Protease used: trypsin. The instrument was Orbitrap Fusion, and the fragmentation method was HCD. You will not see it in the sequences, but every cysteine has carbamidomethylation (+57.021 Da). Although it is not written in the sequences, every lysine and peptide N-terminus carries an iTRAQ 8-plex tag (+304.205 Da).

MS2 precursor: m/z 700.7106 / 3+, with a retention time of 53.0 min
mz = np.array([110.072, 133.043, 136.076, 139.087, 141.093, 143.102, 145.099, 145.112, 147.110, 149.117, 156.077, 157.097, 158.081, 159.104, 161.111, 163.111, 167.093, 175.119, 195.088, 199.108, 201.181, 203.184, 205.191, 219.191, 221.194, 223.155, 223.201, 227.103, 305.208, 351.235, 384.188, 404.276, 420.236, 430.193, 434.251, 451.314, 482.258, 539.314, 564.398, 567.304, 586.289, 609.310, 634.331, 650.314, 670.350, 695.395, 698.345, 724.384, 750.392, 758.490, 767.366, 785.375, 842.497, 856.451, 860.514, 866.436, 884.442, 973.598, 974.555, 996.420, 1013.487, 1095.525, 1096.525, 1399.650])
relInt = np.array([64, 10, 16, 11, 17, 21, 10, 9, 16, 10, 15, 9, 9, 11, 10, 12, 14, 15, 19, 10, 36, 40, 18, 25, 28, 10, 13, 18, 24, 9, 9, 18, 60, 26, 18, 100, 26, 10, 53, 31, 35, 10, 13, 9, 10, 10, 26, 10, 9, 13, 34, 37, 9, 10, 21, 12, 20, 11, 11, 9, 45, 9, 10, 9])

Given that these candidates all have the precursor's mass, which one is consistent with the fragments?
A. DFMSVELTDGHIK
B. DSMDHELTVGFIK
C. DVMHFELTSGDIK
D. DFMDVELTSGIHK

Answer: A (DFMSVELTDGHIK). Looking at matched b and y ions, we get 11 for A, 3 for B, 3 for C and 7 for D.

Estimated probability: 99%
Peaks accounted for: 451.314 y1, 110.072 H immonium, 420.236 b1, 564.398 y2, 1013.487 b6, 785.375 b4, 767.366 b4-H2O, 567.304 b2, 698.345 b3, 305.208 cleaved tag, 884.442 b5, 195.088 int GH, 167.093 int GH-CO, 866.436 b5-H2O, 974.555 y6, 856.451 a5, 539.314 a2, 670.350 a3, 351.235 y3 2+, 1399.650 b10